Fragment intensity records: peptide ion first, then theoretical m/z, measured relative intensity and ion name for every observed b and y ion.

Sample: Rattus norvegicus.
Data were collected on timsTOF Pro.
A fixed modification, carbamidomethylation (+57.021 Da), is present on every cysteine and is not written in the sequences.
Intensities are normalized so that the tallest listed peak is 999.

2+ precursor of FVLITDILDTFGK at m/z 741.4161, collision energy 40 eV
204.134 233 y2
360.228 181 b3
452.250 844 y4
473.312 534 b4
567.277 999 y5
574.360 603 b5
680.361 715 y6
793.445 560 y7
908.472 344 y8
1009.520 413 y9
1122.604 353 y10
1235.688 672 y11

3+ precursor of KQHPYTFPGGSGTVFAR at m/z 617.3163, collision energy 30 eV
369.201 268 y7++
393.224 340 y3
394.220 516 b3
451.730 999 b7++
474.749 986 y10++
491.272 131 b4
492.293 516 y4
500.256 640 b8++
528.767 692 b9++
548.283 313 y11++
593.341 65 y5
600.793 614 b11++
650.362 320 y6
654.336 372 b5
680.338 385 y13++
728.865 372 y14++
729.362 444 b14++
737.394 450 y7
755.383 536 b6
794.416 385 y8
851.437 379 y9
902.452 705 b7
948.490 320 y10
1056.526 379 b9
1095.558 215 y11
1196.606 215 y12

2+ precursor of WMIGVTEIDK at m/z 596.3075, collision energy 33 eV
587.301 849 b5
688.349 504 b6
761.404 469 y7
874.488 999 y8
1005.529 389 y9

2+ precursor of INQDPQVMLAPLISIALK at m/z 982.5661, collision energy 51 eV
228.134 674 b2
356.193 469 b3
444.318 507 y4
471.220 545 b4
531.350 613 y5
568.273 590 b5
696.331 333 b6
757.518 447 y7
795.400 568 b7
854.571 825 y8
925.608 749 y9
926.440 386 b8
1038.692 999 y10
1039.524 76 b9
1110.561 166 b10
1169.733 174 y11
1268.801 76 y12
1433.782 288 b13